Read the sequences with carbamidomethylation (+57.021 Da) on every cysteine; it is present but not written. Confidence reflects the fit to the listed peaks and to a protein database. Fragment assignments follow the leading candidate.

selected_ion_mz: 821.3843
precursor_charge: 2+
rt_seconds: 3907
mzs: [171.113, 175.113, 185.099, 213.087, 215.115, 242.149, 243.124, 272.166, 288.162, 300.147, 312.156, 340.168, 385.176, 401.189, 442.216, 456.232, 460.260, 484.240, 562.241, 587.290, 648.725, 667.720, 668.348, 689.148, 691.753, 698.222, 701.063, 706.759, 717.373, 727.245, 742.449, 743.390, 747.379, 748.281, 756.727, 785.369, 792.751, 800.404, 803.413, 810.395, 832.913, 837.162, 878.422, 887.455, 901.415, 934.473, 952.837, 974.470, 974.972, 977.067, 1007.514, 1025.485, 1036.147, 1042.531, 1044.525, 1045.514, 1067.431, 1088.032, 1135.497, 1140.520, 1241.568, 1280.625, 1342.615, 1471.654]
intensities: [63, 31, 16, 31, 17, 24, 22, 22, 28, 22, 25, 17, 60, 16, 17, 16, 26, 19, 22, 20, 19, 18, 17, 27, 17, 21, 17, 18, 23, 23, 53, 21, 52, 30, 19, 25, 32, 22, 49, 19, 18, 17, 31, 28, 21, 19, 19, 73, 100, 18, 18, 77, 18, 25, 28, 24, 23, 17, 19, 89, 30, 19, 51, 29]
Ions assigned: y3 460.260; y6 747.379; y7 878.422; y8 1025.485; y9 1140.520; y10 1241.568; y11 1342.615; y12 1471.654; b2 171.113; y9-NH3^2 562.241; b5-H2O 484.240; a3 272.166
Possible identities:
1. AVETTDFMTADWVR (confidence 99%)
Modified residues: none
Explained intensity: 28%
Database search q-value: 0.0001
Protein match: GMP synthase [glutamine-hydrolyzing] (TGME49_230450, A0A125YR57)
Protein's organism: Toxoplasma gondii

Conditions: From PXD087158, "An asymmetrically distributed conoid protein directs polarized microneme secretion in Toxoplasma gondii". Sample from Toxoplasma gondii ME49. Biotinylated proteins enriched on streptavidin magnetic beads, separated by SDS-PAGE, in-gel reduced, alkylated and trypsin-digested; peptides analysed by LC-MS/MS on Orbitrap Astral and Orbitrap Eclipse. Conditions of this sample: extract: streptavidin enrichment of biotinylated proteins, in-gel tryptic digest. Enzyme used for proteolysis: trypsin.